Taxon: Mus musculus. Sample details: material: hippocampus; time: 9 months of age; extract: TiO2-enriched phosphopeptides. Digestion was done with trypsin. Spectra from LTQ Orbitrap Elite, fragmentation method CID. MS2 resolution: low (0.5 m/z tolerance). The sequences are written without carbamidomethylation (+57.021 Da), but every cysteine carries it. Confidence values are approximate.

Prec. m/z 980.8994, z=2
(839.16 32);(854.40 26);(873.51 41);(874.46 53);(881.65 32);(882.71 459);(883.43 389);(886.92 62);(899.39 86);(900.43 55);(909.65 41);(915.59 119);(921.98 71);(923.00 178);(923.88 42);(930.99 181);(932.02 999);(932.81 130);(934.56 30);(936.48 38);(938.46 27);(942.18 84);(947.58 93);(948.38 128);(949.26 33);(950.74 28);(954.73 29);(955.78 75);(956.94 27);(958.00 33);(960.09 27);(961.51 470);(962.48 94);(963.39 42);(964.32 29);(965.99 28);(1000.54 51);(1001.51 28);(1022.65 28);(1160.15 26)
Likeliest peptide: [-17.0265]-QES[+79.9663]S[+79.9663]EQETPTRGELVK 35% or [-17.0265]-QES[+79.9663]SEQET[+79.9663]PTRGELVK 10% or [-17.0265]-QESS[+79.9663]EQET[+79.9663]PTRGELVK 10% or other 45%
Precursor neutral mass: 1959.784 Da
Assigned peaks (first sequence):
- y(8), 899.39
- y(8) iso1, 900.43
- precursor-H3PO4²⁺, 932.02
- y(9), 1000.54
- y(9) iso1, 1001.51